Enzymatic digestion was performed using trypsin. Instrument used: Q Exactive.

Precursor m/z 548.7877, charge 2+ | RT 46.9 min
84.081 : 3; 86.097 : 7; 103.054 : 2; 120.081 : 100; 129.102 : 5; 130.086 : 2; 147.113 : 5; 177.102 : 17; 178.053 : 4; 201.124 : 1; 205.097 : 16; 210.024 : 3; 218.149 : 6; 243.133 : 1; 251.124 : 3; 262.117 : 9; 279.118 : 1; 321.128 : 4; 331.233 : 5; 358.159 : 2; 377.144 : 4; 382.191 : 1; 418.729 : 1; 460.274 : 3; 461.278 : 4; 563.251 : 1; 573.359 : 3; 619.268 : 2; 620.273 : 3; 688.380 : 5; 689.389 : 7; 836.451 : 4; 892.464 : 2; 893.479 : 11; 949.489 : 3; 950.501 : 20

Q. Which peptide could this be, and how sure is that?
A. {"FGGFDIEIAK": 0.99}

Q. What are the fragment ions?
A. 84.081 is imm(K-NH3), 86.097 is imm(L/I), 120.081 is imm(F), 129.102 is y1-H2O, 130.086 is y1-NH3, 147.113 is y1, 177.102 is a2, 201.124 is y2-NH3, 205.097 is b2, 218.149 is y2, 243.133 is internal IE, 262.117 is b3, 331.233 is y3, 358.159 is internal DIE, 377.144 is internal GGFD, 460.274 is y4, 573.359 is y5, 688.380 is y6, 892.464 is y8, 949.489 is y9

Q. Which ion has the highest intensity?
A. The ion imm(F) accounts for m/z 120.081: the immonium ion of phenylalanine.

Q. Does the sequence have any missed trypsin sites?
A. Missed sites: 0.

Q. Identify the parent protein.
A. ABC transporter substrate-binding protein (RAM_12015, A0A9R0NUI9), residues 92 to 101.

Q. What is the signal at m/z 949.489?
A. It is y9 at m/z 949.489: the last 9 residues (GGFDIEIAK), charge 1+.